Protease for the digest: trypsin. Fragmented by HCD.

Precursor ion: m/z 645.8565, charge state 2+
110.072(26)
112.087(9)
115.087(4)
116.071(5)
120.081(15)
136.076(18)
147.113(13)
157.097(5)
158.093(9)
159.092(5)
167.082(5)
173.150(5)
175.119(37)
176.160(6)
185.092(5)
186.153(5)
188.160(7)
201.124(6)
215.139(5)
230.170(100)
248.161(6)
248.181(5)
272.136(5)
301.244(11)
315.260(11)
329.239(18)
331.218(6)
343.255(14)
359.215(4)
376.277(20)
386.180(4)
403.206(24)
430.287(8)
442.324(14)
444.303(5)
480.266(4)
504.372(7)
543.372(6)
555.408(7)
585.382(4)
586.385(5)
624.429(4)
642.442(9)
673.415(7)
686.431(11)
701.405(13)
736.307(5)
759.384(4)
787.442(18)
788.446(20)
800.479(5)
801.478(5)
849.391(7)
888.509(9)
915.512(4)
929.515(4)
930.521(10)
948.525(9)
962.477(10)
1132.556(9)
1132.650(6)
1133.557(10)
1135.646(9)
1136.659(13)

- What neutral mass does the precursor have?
  It is 1289.698 Da, since (m/z − 1.00728) × 2 gives that value.

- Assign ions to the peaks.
  175.12  y1
403.21  y3
736.31  y6
849.39  y7
962.48  y8
329.24  b1
442.32  b2
555.41  b3
642.44  b4
888.51  b6
158.09  y1-NH3
272.14  y2-NH3
386.18  y3-NH3
624.43  b4-H2O
301.24  a1
112.09  Imm-R-NH3
230.17  whole tag

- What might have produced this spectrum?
  [+229.1629]-VILSMDNNR, 99%

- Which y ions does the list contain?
  y1, y3, y6, y7 and y8.